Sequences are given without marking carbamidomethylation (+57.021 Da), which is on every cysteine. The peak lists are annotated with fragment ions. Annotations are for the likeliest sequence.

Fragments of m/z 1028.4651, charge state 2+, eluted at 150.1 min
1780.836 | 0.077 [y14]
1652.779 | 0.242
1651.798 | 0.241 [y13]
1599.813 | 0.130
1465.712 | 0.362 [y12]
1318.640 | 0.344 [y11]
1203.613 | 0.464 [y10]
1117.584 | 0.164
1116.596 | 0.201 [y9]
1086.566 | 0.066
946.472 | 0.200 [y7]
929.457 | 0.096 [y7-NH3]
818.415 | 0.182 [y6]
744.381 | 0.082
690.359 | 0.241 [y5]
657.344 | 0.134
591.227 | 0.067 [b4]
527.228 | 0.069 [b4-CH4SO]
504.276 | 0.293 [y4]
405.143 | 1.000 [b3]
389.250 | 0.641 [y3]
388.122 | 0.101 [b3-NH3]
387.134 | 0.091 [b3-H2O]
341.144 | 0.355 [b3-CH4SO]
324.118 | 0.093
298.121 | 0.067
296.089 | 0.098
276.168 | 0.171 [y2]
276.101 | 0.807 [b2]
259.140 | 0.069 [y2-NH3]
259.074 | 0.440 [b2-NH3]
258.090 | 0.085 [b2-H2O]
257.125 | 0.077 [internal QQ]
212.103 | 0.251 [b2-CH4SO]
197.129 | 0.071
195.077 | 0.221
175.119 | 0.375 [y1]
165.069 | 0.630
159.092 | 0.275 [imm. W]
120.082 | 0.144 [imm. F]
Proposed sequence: M[Oxidation]QEWFDSGLQQWDITR, probability 0.99
Modified residues: oxidation on M1
Formula: C91H130N24O29S
Theoretical neutral mass: 2054.9156 Da
Cleavages seen: 13 of 15
Protein: Methionine--tRNA ligase (metG, B4ESY6)
Position in protein: 219-234
Taxon: Proteus mirabilis
Precursor neutral mass: 2054.916 Da
Residues the ladder does not order: M1-Q2, G8-L9

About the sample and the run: Species listed for the study: Candida albicans and Proteus mirabilis HI4320. The proteins underwent trypsin digestion. Spectra were acquired on Q Exactive HF.